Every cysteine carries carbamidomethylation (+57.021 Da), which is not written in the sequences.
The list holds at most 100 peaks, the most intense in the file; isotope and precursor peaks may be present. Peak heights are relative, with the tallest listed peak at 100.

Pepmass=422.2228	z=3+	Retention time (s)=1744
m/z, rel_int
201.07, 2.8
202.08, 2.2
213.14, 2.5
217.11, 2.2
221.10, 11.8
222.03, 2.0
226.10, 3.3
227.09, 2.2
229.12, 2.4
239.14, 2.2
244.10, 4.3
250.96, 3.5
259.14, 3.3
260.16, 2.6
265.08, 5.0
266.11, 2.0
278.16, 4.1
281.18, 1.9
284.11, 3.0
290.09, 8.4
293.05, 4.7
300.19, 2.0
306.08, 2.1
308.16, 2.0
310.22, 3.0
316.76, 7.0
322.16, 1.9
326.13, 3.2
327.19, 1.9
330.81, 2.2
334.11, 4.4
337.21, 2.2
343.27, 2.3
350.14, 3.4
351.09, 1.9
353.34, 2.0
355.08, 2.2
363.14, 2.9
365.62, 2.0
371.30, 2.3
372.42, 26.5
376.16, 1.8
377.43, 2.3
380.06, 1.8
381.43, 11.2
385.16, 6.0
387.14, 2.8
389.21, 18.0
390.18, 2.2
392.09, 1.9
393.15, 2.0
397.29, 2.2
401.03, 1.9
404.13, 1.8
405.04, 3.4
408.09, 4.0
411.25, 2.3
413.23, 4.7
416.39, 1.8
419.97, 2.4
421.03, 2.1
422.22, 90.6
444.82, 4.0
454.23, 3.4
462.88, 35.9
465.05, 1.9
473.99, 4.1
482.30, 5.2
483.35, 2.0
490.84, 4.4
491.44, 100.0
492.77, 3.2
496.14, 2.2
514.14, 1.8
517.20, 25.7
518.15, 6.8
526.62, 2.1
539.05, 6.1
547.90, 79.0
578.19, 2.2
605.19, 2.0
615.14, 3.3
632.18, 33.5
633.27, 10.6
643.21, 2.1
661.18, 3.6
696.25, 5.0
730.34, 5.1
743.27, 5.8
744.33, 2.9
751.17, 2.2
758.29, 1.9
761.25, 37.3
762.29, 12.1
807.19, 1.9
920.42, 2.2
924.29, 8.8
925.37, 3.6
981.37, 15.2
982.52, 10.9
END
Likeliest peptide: GILGYEDKVDR
How sure: 0.99
Formula: C55H89N15O19
Precursor mass error: +0.5 ppm
Share of listed intensity explained: 56%
Bond coverage: 8 of 10
Protein match: Penicillin-binding protein 4* (pbpE, P32959)
Residues: 78-88
Taxon: Bacillus subtilis
Observed mass: 1263.647 Da
Assignments: [(284.11, "b3"), (290.09, "y2"), (372.42, "y6-H2O 2+ or y6-NH3 2+"), (381.43, "y6 2+"), (389.21, "y3"), (390.18, "y3 isotope"), (462.88, "y7 2+"), (491.44, "y8 2+"), (517.20, "y4"), (518.15, "y4 isotope"), (547.90, "y9 2+"), (632.18, "y5"), (761.25, "y6"), (762.29, "y6 isotope"), (924.29, "y7"), (925.37, "y7 isotope"), (981.37, "y8"), (982.52, "y8 isotope")]

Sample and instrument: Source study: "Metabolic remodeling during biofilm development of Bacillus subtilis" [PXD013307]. Source species: Bacillus subtilis subsp. subtilis NCIB 3610 = ATCC 6051 = DSM 10. Time-resolved study of metabolic remodeling during pellicle biofilm development in Bacillus subtilis, combining metabolomics, transcriptomics and proteomics. Biofilm cells were sampled at time points from 8 to 32 hours of growth; these runs are proteomic analyses of late biofilm time points. Conditions of this sample: strain: NCIB 3610; material: pellicle biofilm cells; time: 28 h. enzyme=trypsin. Fragmentation technique: HCD. Low-resolution MS/MS; allow 0.5 m/z on fragment masses.